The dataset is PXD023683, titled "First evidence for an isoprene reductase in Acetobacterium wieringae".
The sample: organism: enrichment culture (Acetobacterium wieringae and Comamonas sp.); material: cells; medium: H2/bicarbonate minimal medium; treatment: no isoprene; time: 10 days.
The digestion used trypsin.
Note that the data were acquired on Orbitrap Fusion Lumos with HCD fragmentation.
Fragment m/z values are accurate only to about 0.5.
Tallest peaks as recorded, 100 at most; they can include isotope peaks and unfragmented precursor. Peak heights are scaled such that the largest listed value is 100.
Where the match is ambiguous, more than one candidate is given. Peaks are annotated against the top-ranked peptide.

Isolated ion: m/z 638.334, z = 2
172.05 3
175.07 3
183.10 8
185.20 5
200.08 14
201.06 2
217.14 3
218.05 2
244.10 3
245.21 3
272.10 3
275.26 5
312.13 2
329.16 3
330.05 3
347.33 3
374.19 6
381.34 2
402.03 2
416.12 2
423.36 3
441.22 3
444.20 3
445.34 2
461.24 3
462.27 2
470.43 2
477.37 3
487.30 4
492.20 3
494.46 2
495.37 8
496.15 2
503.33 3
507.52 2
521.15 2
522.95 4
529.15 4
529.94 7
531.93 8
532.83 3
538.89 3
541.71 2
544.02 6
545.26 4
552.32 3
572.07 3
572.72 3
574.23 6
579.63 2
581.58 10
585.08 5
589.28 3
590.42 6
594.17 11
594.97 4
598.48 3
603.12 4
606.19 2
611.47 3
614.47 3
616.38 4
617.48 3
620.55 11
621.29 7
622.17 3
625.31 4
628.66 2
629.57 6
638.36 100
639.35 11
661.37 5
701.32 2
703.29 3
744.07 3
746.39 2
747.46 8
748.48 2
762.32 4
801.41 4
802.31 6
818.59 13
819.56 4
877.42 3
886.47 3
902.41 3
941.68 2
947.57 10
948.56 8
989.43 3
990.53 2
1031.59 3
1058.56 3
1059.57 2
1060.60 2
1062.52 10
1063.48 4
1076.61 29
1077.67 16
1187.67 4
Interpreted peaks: 275.26 = y_2 +KK; 487.30 = y_4 +IV; 616.38 = y_5 +E; 747.46 = y_6 +M; 818.59 = y_7 +A; 947.57 = y_8 +E; 1076.61 = y_9 +E; 538.89 = y_9 2+; 200.08 = b_2 +AQ; 329.16 = b_3 +E; 902.41 = b_8; 470.43 = y_4-NH3; 598.48 = y_5-H2O; 1058.56 = y_9-H2O; 1187.67 = y_10-NH3; 183.10 = b_2-NH3; 312.13 = b_3-NH3; 441.22 = b_4-NH3; 172.05 = a_2; 629.57 = precursor-H2O 2+; 748.48 = y_6 M+1; 819.56 = y_7 M+1; 1077.67 = y_9 M+1
Match: AQEEAMEIVKK [secure]
Chemical formula: C54H94N14O19S | Monoisotopic mass: 1274.6540 Da | Measured neutral mass: 1274.653 Da | Stretches of unproven order: A1-Q2